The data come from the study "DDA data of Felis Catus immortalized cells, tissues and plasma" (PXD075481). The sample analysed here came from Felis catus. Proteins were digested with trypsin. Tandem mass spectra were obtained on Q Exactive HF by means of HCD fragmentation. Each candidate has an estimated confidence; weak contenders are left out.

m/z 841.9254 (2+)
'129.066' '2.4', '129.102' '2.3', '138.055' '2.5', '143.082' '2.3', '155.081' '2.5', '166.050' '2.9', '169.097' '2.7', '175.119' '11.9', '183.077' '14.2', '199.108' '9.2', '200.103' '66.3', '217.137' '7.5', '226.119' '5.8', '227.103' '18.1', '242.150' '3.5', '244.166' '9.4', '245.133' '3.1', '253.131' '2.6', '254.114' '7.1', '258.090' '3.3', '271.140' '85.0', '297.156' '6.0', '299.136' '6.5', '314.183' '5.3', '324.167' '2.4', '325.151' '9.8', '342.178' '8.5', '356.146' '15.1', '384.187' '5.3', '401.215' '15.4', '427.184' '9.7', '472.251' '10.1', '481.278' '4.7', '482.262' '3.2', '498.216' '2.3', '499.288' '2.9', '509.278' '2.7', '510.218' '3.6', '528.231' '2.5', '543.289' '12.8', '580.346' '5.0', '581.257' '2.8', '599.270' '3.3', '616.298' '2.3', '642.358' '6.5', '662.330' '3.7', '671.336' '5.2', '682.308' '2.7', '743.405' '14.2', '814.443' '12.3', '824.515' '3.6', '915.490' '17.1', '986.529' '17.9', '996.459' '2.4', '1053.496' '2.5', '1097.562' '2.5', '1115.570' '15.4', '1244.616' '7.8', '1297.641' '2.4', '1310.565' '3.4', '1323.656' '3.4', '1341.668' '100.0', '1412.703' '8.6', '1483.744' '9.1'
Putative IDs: {"AQAAPEEATATVAAPER": "confident, 99%"}
Elemental formula: C70H115N21O27; Calculated monoisotopic mass: 1681.8271 Da; Mass error: +5.4 ppm; Share of listed intensity explained: 84%; Protein: PDZ domain-containing protein (PPP1R9B, A0ABI7YZX7); Order not fixed by the main ion series: A1-Q2, P15-E16
Peak assignments: internal AA at 143.082; internal AP at 169.097; y1 at 175.119; b2-NH3 at 183.077; internal PE-CO at 199.108; b2 at 200.103; internal PE at 227.103; internal VAA at 242.150; b3-H2O at 253.131; b3-NH3 at 254.114; b3 at 271.140; a4 at 314.183; b4-H2O at 324.167; b4-NH3 at 325.151; b4 at 342.178; internal PEE at 356.146; y3-NH3 at 384.187; y3 at 401.215; internal APEE at 427.184; y4 at 472.251; internal PEEAT at 528.231; y5 at 543.289; internal PEEATA at 599.270; y6 at 642.358; y13-H2O^2+ at 662.330; y13^2+ at 671.336; y7 at 743.405; y8 at 814.443; y9 at 915.490; y10 at 986.529; y11-H2O at 1097.562; y11 at 1115.570; y12 at 1244.616; y13-H2O at 1323.656; y13 at 1341.668; y14 at 1412.703; y15 at 1483.744